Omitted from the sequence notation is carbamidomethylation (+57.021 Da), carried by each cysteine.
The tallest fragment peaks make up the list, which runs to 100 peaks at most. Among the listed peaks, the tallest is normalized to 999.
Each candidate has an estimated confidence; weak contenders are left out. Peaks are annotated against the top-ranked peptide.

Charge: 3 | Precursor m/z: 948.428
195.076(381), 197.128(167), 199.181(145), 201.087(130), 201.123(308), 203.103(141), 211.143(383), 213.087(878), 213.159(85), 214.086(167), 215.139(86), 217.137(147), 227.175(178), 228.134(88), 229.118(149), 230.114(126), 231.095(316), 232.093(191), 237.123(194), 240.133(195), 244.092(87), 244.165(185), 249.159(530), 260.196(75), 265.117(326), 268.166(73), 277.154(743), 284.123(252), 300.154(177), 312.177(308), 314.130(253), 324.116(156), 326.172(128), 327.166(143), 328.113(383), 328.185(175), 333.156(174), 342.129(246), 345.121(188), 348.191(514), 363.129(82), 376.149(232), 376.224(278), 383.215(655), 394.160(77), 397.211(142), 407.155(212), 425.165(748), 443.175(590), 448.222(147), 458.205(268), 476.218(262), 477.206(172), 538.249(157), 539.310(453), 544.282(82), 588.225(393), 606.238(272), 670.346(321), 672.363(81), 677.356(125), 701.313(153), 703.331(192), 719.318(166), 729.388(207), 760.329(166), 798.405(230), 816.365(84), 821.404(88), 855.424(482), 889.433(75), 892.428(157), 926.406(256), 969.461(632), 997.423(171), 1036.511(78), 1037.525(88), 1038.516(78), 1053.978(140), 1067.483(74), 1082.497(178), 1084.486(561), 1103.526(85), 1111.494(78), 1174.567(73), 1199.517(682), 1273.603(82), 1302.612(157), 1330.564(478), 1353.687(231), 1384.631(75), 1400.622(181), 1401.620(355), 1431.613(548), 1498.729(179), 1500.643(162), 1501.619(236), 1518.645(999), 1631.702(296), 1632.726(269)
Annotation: 199.181 [internal LL-CO]; 201.123 [internal LS]; 203.103 [a2]; 213.087 [b2-H2O]; 227.175 [internal LL]; 228.134 [internal GVA]; 231.095 [b2]; 232.093 [internal SGS]; 237.123 [internal TY-CO]; 249.159 [internal YL-CO]; 265.117 [internal TY]; 277.154 [internal YL]; 312.177 [y2]; 327.166 [y6-NH3++]; 342.129 [b3-H2O]; 376.149 [internal ETY-H2O]; 383.215 [y3]; 394.160 [internal ETY]; 443.175 [b4-H2O]; 539.310 [y5]; 606.238 [b5-H2O]; 670.346 [y6]; 719.318 [b6-H2O]; 798.405 [y7]; 816.365 [y15++]; 855.424 [y8]; 969.461 [y9]; 997.423 [y19++]; 1053.978 [y20++]; 1067.483 [y10-NH3]; 1084.486 [y10]; 1199.517 [y11]; 1330.564 [y12]; 1431.613 [y13]; 1500.643 [y14-H2O]; 1501.619 [y14-NH3]; 1518.645 [y14]; 1631.702 [y15]
ID: ETETYLLSGSMLSTMDDNGQMGVAHR (0.99)
Mods: none
Molecular formula: C116H187N33O44S3
Matched intensity: 54%
Backbone bonds with an ion: 16 of 25
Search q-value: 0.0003
Neutral mass: 2842.262 Da
Order not fixed by the main ion series: E1-T2, E3-L6, S8-M11, G22-V23, H25-R26

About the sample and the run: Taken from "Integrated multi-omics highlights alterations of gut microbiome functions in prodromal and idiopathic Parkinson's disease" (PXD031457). Experimental condition: organism: human gut metagenome; material: feces. The enzyme used for digestion was trypsin. Run on Q Exactive HF.